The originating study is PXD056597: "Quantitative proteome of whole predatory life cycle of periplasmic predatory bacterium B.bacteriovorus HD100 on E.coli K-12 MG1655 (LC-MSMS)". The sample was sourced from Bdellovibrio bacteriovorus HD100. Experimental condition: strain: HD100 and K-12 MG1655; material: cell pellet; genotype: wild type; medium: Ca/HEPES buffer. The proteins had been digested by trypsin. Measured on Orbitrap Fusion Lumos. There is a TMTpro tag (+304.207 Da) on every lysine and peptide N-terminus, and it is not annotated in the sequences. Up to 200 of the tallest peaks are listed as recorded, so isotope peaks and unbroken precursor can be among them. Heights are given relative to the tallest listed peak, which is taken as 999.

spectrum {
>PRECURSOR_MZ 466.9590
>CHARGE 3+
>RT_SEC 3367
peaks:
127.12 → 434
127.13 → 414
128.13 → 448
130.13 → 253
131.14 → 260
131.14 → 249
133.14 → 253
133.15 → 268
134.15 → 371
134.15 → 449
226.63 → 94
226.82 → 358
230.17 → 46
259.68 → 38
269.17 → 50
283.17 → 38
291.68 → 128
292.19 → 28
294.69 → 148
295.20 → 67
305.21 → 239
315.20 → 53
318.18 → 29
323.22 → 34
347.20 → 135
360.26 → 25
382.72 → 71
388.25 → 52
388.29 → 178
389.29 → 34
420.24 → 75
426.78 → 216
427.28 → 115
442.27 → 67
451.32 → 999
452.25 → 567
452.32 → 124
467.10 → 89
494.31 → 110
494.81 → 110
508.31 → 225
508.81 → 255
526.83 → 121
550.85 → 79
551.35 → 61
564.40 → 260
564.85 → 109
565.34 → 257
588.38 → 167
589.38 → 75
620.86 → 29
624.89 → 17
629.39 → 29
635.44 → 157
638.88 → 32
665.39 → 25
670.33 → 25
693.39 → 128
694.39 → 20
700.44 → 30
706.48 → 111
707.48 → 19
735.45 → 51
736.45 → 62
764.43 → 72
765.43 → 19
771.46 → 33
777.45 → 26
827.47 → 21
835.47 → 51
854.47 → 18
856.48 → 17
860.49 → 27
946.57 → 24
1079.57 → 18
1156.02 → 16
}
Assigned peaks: 451.32 [y_1], 452.25 [b_1], 134.15 [tag reporter], 128.13 [tag reporter], 127.12 [tag reporter], 127.13 [tag reporter], 134.15 [tag reporter], 133.15 [tag reporter], 131.14 [tag reporter], 564.40 [y_2], 565.34 [b_2], 133.14 [tag reporter], 130.13 [tag reporter], 131.14 [tag reporter], 305.21 [whole tag], 635.44 [y_3], 693.39 [b_3], 452.32 [y_1 isotope], 706.48 [y_4], 764.43 [b_4], 835.47 [b_5], 700.44 [b_4-CH4SO], 629.39 [b_3-CH4SO], 665.39 [a_3], 694.39 [b_3 isotope], 707.48 [y_4 isotope], 765.43 [b_4 isotope]
Rank 1: M(+15.99)LQAAIK [almost certain, 99%]
Molecular formula: C50[13C]14H113N11[15N]4O16S
Monoisotopic mass: 1397.8562 Da
Mass error: -0.7 ppm
Share of listed intensity explained: 63%
Cleavages seen: 6 of 6
Measured neutral mass: 1397.855 Da
Order taken from the database: none